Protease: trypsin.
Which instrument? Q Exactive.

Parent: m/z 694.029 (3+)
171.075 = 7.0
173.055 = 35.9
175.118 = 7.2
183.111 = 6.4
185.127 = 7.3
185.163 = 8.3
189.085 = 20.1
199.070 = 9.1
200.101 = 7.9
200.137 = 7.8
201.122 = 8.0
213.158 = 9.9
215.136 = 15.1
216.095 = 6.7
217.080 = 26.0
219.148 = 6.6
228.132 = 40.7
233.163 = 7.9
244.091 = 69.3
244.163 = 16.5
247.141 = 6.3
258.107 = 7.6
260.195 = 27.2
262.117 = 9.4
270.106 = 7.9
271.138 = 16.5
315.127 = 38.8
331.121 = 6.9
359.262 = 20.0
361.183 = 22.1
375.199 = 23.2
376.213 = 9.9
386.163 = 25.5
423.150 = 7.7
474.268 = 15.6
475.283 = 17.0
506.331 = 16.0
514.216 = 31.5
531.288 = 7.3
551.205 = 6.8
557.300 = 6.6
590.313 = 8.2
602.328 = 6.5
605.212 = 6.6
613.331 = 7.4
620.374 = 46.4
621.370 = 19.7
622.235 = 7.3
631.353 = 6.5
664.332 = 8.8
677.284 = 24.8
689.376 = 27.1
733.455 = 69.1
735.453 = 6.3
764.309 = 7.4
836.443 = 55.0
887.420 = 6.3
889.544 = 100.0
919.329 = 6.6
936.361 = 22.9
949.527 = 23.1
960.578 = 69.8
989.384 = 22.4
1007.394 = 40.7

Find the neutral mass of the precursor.
Evaluating 3 × (m/z − 1.00728) gives 2079.065 Da.

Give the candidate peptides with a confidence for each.
DGAAAQYGSDAIAGVLNFVLK
Reliability: 0.99

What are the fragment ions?
260.195 (y2), 359.262 (y3), 506.331 (y4), 620.374 (y5), 733.455 (y6), 889.544 (y8), 960.578 (y9), 173.055 (b2), 244.091 (b3), 315.127 (b4), 386.163 (b5), 514.216 (b6), 677.284 (b7), 936.361 (b10), 1007.394 (b11), 919.329 (b10-NH3), 989.384 (b11-H2O), 216.095 (a3), 185.127 (internal AI), 185.163 (internal VL-CO), 200.101 (internal AQ), 200.137 (internal LN-CO), 213.158 (internal VL), 219.148 (internal FV-CO), 228.132 (internal LN), 247.141 (internal FV), 262.117 (internal NF), 271.138 (internal AAQ), 331.121 (internal GSDA), 361.183 (internal NFV), 375.199 (internal LNF), 423.150 (internal YGSD), 474.268 (internal VLNF)